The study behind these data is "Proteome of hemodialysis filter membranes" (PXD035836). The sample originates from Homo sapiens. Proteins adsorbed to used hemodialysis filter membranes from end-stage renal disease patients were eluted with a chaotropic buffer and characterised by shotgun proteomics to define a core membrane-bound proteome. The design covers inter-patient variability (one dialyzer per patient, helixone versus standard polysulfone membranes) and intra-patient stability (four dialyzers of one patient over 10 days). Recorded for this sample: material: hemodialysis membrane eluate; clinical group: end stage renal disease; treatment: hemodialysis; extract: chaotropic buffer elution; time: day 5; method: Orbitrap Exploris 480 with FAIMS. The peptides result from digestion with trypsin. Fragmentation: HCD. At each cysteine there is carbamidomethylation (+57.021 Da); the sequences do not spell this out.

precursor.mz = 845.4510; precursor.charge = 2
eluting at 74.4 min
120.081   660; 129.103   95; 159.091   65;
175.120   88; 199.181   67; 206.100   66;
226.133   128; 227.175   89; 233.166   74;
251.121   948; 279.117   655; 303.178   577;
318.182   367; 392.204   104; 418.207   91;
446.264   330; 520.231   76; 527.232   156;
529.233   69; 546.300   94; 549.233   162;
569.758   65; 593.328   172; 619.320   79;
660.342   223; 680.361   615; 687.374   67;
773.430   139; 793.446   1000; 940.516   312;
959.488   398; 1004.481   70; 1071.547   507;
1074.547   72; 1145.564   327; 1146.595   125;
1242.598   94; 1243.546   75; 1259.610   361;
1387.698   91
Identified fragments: y1 175.120; y2 303.178; y3 418.207; y4 546.300; y5 660.342; y6 773.430; y8 959.488; y9 1145.564; y10 1259.610; b3 318.182; b12 1387.698; y10-NH3 1242.598; imm. F 120.081; imm. W 159.091
Candidate peptides:
1) LGFINWDAINKDQR (good)
PTMs: none
Chemical formula: C76H116N22O22
Bonds covered: 10 of 13
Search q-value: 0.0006
Precursor neutral mass: 1688.887 Da